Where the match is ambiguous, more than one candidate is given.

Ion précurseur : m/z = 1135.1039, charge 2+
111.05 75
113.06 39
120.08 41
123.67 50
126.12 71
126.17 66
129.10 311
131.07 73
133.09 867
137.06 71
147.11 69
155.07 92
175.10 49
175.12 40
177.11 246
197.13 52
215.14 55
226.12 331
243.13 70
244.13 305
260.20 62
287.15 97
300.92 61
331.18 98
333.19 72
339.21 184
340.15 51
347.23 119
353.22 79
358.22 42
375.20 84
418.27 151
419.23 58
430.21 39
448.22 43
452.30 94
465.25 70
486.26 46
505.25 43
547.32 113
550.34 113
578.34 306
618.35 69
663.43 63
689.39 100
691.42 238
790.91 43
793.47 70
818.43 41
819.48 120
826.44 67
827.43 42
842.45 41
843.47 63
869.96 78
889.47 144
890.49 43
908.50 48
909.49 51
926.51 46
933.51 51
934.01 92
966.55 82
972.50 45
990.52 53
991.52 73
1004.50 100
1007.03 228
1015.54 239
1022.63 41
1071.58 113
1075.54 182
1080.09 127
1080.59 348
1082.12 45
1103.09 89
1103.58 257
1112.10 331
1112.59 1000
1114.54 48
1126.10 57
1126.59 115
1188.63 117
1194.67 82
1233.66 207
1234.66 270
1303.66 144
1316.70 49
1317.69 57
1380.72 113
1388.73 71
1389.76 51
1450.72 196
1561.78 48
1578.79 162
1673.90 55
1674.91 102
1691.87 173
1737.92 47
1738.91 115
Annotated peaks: 120.08 = immonium F; 129.10 = y1-H2O; 147.11 = y1; 260.20 = y2; 339.21 = PQI internal; 347.23 = y3; 418.27 = y4; 448.22 = b4-NH3; 452.30 = PQIL internal; 465.25 = b4; 547.32 = y5; 550.34 = a5; 578.34 = b5; 618.35 = y6; 663.43 = a6; 689.39 = y7; 691.42 = b6; 790.91 = b14^2; 818.43 = y8; 819.48 = b7; 889.47 = y9; 966.55 = b8; 1004.50 = y10; 1007.03 = y19-NH3^2; 1015.54 = y19^2; 1075.54 = y11; 1126.10 = precursor-H2O^2; 1126.59 = precursor-NH3^2; 1188.63 = y12; 1194.67 = b10; 1303.66 = y13; 1380.72 = b12; 1450.72 = y14; 1578.79 = y15; 1691.87 = y16
First choice: [-17.0265]-QKPQILQFDIADAEAAEASLK (confident, 99%)
Elemental formula: C101H161N25O34
Monoisotopic mass: 2268.1638 Da
Precursor mass error: +13.0 ppm
Matched intensity: 37%
Bond coverage: 18 of 20
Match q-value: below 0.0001
Organism: Leuconostoc gelidum
Observed mass: 2268.193 Da
Order not fixed by the main ion series: Q1-K2, P3-Q4

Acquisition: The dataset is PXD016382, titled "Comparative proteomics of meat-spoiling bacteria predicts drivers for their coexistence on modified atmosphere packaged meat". Sample details: material: bacterial cells; medium: meat simulation medium; time: exponential growth phase. Enzyme: trypsin. Note that the data were acquired on Q Exactive HF-X with HCD fragmentation.